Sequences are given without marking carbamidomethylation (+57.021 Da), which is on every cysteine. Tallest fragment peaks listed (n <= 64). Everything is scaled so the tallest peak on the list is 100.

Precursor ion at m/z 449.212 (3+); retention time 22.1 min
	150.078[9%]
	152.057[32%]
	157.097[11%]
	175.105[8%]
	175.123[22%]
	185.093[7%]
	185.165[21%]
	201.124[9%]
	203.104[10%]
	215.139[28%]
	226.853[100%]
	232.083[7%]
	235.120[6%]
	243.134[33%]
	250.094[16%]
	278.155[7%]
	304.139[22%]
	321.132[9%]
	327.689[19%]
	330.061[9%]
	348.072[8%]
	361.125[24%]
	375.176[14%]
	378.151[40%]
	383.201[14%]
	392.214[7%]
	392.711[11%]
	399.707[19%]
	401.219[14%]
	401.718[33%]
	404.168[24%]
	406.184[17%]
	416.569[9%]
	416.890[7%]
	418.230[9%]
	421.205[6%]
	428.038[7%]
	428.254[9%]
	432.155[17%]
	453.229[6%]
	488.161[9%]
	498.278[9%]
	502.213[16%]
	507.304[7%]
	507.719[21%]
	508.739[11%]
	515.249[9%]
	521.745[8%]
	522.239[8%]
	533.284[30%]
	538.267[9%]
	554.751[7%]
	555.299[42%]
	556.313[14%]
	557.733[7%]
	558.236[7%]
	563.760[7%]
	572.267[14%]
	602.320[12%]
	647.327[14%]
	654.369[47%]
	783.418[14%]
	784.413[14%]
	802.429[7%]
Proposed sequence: TTTSNGHNPFRN (90%)
Mods: none
Chemical formula: C55H84N20O20
Monoisotopic mass: 1344.6171 Da
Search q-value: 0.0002
Neutral mass: 1344.614 Da
Stretches of unproven order: S4-N5, G6-H7, P9-N12
Peak annotations: 175.105 a2 | 185.093 b2-H2O | 203.104 b2 | 421.205 y7++ | 521.745 y9++ | 533.284 y4 | 563.760 y10-NH3++ | 572.267 y10++ | 647.327 y5

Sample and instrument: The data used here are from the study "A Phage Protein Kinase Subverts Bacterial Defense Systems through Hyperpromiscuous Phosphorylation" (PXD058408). The sample analysed here came from Escherichia coli. Digestion protease: trypsin. Spectra were acquired by HCD fragmentation.